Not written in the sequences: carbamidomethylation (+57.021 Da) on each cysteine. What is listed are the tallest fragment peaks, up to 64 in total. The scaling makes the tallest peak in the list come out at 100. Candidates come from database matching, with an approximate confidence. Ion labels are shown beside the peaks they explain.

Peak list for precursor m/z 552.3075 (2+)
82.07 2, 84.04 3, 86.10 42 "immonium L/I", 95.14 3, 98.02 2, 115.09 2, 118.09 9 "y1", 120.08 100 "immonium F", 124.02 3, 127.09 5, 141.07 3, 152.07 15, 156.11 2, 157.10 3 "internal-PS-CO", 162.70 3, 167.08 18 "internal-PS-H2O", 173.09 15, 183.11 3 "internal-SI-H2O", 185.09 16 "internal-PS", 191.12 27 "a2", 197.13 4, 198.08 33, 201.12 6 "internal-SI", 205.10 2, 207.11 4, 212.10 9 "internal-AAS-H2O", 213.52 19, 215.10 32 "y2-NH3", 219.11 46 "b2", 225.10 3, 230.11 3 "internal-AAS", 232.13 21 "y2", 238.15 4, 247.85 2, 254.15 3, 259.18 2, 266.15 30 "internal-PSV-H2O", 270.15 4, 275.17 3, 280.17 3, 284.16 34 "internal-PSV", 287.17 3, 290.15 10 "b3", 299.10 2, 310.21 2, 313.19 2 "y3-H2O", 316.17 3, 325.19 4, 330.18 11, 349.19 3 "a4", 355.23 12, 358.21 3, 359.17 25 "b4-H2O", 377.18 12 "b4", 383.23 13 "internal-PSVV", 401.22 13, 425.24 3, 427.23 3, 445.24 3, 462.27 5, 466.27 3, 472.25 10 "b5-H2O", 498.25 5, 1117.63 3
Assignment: FAASIPSVVNV
Estimated probability: 99%
Competing matches: nothing close
Calculated mass: 1102.6023 Da | Precursor mass error: -1.6 ppm | Matched intensity: 69% | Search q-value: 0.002 | Precursor neutral mass: 1102.600 Da | Specificity: one end was not made by the enzyme | Order not shown by the fragments: F1-A2, I5-V9

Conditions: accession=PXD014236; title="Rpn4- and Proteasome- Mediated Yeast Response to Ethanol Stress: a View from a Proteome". The sample under study is from Saccharomyces cerevisiae. Conditions of this sample: medium: YPD. Protease: trypsin. Instrument | Q Exactive HF.